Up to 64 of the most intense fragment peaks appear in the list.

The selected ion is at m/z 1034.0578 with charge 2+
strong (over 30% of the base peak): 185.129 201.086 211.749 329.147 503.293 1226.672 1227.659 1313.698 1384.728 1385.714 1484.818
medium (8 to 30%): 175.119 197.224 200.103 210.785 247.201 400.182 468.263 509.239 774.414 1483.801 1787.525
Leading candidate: LAAEQAVASPLLEGVDLSGAR, highly likely, 90%
Molecular formula: C89H151N25O31
Monoisotopic mass: 2066.1008 Da
Error: +0.1 ppm
Share of listed intensity explained: 64%
Bonds covered: 8 of 20
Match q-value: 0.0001
From protein: Cell division protein FtsZ (ftsZ, Q0K6M9)
Species: Cupriavidus necator
Observed mass: 2066.101 Da
Order not fixed by the main ion series: L1-A2, A3-A6, P10-E13, G14-D16, L17-A20
Ions assigned: 175.12 y1 +R | 503.29 y5 | 774.41 y8 +GVD | 1226.67 y12 | 1313.70 y13 +S | 1384.73 y14 +A | 1483.80 y15 +V | 185.13 b2 +LA | 200.10 internal QA | 201.09 internal AE | 329.15 internal AEQ | 400.18 internal AAEQ | 1484.82 y15 iso1

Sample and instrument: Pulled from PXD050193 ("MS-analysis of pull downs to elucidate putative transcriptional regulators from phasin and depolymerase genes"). The analysed material came from Cupriavidus necator H16. Promoter pull-down assays with crude protein extracts of a Ralstonia eutropha (Cupriavidus necator) H16-derived PHA copolymer-producing strain were used to find putative transcriptional regulators of the phasin gene phaP1 and the depolymerase genes phaZ3 and phaZ5. Extracts came from the growth phase (24 h, basal PHA) and the PHA-accumulation phase (72 h) on canola oil. Proteins were digested with trypsin. Spectra were acquired on Q Exactive HF. Processing: isotope clusters collapsed and converted to charge 1; other peaks left as measured.